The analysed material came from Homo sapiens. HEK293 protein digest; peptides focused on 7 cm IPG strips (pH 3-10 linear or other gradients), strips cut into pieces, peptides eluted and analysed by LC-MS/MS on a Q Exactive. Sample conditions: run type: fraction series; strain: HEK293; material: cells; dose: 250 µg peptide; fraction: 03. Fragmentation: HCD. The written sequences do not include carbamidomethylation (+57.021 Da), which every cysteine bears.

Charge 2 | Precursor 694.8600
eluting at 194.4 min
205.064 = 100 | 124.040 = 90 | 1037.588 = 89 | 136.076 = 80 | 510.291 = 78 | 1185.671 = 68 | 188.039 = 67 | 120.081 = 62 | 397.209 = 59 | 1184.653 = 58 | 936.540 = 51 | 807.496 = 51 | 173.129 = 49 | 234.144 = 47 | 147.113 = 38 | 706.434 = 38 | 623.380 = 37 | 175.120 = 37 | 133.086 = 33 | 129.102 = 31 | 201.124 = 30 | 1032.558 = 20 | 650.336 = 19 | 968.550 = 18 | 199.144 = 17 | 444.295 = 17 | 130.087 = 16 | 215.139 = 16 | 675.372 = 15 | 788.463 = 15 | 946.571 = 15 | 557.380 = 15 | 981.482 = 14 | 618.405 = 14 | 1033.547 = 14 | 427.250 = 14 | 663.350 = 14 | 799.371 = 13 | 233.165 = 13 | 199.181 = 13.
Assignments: y1 +K (147.113); y2 +S (234.144); y3 +Y (397.209); y4 +L (510.291); y5 +I (623.380); y7 +LA (807.496); y8 +E (936.540); y9 +T (1037.588); y10 +F (1184.653); b2 +GM(+15.99) (205.064); y1-H2O (129.102); y1-NH3 (130.087); F immonium (120.081); Y immonium (136.076)
Candidate: GM(+15.99)FTELAILYSK
Probability correct: 0.99
Mods: oxidation on M2
Molecular formula: C64H101N13O19S
Calculated mass: 1387.7057 Da
Mass error: -0.2 ppm
Share of listed intensity explained: 54%
Bonds covered: 9 of 11
Residues whose order the peaks leave open: G1-M2, L6-A7